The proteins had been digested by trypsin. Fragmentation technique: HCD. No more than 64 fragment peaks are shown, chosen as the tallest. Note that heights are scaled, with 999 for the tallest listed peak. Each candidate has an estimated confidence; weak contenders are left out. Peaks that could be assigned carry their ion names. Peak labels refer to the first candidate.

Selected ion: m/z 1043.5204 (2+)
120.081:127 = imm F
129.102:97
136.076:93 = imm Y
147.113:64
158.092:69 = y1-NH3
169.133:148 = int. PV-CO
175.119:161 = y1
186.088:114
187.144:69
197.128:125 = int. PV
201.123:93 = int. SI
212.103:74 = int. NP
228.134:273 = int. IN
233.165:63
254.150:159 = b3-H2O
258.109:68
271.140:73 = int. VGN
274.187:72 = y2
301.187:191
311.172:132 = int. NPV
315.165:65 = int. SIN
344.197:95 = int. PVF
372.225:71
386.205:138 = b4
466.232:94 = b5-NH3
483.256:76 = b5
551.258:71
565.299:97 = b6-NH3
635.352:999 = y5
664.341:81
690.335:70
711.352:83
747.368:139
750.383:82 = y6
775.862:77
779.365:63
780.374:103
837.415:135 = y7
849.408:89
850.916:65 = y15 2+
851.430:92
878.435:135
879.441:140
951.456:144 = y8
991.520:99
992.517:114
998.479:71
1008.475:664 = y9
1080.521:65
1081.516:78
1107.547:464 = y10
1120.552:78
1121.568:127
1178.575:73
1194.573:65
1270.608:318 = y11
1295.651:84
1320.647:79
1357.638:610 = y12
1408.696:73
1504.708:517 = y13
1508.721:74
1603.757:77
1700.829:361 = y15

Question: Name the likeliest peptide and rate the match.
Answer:
1. ASINPVFSYVGNSDPTYVR (99%)

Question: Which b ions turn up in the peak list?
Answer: b4 and b5.

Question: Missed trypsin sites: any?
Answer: None present.